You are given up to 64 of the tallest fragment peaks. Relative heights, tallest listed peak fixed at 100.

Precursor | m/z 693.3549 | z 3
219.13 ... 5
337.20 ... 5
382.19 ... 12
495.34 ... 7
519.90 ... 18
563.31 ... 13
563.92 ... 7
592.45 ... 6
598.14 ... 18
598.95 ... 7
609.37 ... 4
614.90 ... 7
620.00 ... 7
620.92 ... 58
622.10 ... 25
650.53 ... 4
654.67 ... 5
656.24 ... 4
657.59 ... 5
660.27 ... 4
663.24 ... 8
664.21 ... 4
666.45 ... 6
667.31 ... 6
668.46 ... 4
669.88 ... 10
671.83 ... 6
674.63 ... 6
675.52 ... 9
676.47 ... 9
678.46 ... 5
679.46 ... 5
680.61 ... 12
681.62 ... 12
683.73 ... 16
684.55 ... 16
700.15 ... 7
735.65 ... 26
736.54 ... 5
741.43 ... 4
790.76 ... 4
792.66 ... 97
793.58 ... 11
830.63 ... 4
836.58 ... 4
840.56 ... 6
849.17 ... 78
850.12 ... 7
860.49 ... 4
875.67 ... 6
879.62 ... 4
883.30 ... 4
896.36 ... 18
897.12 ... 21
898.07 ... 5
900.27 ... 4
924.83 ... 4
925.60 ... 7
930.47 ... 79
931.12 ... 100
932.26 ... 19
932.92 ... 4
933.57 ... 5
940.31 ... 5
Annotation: 519.90 y9 2+, 563.31 y10 2+ +S, 620.00 y11 2+ +L, 735.65 y13 2+ +AC[Carbamidomethyl], 792.66 y14 2+ +N, 849.17 y15 2+ +I, 930.47 y16 2+ +Y, 620.92 y16 3+, 669.88 y17 3+ +F, 219.13 b2 +AF, 382.19 b3 +Y, 495.34 b4 +I, 609.37 b5 +N, 860.49 b15 2+
Putative IDs:
#1 AFYINAC[Carbamidomethyl]LSPYNHPAVLK - 99%
Mods: carbamidomethylation on C7 | Calculated mass: 2077.0455 Da | Precursor error: -1.3 ppm | Explained intensity: 47% | Cleavages seen: 9 of 17 | Measured neutral mass: 2077.043 Da | Stretches of unproven order: A6-C7, P10-A15, V16-K18

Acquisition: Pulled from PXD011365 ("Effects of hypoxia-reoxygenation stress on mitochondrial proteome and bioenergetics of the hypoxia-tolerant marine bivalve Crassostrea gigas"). Source organism: Magallana gigas. Experimental condition: material: gill mitochondria; extract: phosphoprotein-enriched mitochondrial proteins. Digestion enzyme: trypsin. Fragment tolerance: 0.5 m/z.